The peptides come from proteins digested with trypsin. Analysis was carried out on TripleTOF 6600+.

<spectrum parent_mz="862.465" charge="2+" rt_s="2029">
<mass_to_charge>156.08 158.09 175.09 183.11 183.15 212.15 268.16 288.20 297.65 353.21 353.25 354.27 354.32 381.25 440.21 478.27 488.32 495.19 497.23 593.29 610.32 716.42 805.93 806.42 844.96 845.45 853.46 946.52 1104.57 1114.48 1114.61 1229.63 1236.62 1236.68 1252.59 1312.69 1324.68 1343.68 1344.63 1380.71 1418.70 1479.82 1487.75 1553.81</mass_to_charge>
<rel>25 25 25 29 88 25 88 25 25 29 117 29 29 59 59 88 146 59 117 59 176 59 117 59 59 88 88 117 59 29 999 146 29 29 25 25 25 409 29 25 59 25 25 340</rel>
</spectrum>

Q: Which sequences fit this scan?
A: LGPINDPATEIDSILR - 99%

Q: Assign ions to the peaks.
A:
268.16	b3
353.25	a4
381.25	b4
478.27	b5-NH3
488.32	y4
593.29	b6-NH3
610.32	b6
716.42	y6
805.93	y15 2+
853.46	prec-H2O 2+
946.52	y8
1104.57	b11-NH3
1114.61	y10
1229.63	y11
1236.62	b12
1343.68	y12
1418.70	b14-H2O
1553.81	y14

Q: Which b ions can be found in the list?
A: b3, b4, b6 and b12.

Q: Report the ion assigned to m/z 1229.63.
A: The peak at m/z 1229.63 comes from y11, that is, the last 11 residues (DPATEIDSILR), charge 1+.

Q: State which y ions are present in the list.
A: y4, y6, y8, y10, y11, y12, y14 and y15.